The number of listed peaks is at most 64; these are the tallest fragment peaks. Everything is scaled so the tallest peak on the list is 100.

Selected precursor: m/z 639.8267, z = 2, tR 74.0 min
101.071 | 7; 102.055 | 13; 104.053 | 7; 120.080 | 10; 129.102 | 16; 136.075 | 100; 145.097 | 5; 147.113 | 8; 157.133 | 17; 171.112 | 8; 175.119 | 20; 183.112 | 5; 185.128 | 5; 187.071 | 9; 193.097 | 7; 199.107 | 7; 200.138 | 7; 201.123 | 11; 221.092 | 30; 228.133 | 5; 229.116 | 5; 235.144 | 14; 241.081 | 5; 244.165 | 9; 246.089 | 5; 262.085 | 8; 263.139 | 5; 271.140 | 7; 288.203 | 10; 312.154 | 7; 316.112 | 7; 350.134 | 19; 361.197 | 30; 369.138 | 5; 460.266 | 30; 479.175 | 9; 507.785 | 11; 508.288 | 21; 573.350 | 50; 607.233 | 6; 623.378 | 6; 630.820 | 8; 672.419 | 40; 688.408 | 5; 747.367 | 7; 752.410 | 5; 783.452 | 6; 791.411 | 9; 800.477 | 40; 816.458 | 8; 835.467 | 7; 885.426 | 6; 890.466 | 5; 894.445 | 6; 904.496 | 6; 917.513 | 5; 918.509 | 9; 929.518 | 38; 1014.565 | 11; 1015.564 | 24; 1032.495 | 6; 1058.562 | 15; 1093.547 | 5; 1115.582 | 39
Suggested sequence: YGEEQVLVWR - 0.99
Modified residues: none; Chemical formula: C59H87N15O17; Monoisotopic mass: 1277.6404 Da; Intensity explained: 61%; Bond coverage: 9 of 9; Residues whose order the peaks leave open: none
Assignments: 175.119 is y1, 361.197 is y2, 460.266 is y3, 573.350 is y4, 672.419 is y5, 800.477 is y6, 929.518 is y7, 1058.562 is y8, 1115.582 is y9, 221.092 is b2, 350.134 is b3, 479.175 is b4, 607.233 is b5, 783.452 is y6-NH3, 193.097 is a2, 630.820 is parent-H2O++, 187.071 is int(GE), 200.138 is int(QV-CO), 228.133 is int(QV), 316.112 is int(GEE), 101.071 is imm. Q, 102.055 is imm. E, 136.075 is imm. Y

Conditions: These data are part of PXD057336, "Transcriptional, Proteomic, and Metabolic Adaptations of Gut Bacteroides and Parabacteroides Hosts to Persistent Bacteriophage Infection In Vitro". Enzyme used for proteolysis: trypsin. Fragmentation: HCD; instrument: Orbitrap Exploris 480.